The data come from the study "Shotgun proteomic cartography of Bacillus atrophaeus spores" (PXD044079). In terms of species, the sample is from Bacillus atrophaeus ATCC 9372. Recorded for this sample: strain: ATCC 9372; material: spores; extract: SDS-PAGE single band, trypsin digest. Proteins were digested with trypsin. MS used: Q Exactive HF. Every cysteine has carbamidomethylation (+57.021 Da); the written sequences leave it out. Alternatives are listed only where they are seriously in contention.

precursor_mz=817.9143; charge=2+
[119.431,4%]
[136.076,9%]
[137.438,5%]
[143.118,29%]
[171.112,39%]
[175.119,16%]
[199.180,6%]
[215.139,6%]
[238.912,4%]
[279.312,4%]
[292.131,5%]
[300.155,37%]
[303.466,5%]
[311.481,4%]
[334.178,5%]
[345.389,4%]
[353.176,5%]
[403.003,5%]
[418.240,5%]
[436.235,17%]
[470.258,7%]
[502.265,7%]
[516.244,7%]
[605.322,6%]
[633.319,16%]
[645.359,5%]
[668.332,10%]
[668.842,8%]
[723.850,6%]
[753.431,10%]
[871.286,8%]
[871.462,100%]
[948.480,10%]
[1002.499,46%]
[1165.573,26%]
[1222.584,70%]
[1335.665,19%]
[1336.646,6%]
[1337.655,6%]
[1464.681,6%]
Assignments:
ion	m/z
imm(Y)	136.076
a2	143.118
b2	171.112
y1	175.119
b3	300.155
LGY internal	334.178
y3	418.240
y7^2	436.235
b5	470.258
b6	633.319
y11^2	668.332
y12-H2O^2	723.850
y7	871.462
y8	1002.499
y9	1165.573
y10	1222.584
y11	1335.665
Best candidate: AVELGYMPQEVKDR (almost certain, 99%)
Modified residues: none; Elemental formula: C71H115N19O23S; Calculated mass: 1633.8134 Da; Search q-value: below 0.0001; Protein match: Dehydrogenase (BATR1942_00615, A0ABM5LTB2); Protein positions: 104-117; Taxon: Bacillus atrophaeus; Residues the ladder does not order: A1-V2, P8-V11, K12-D13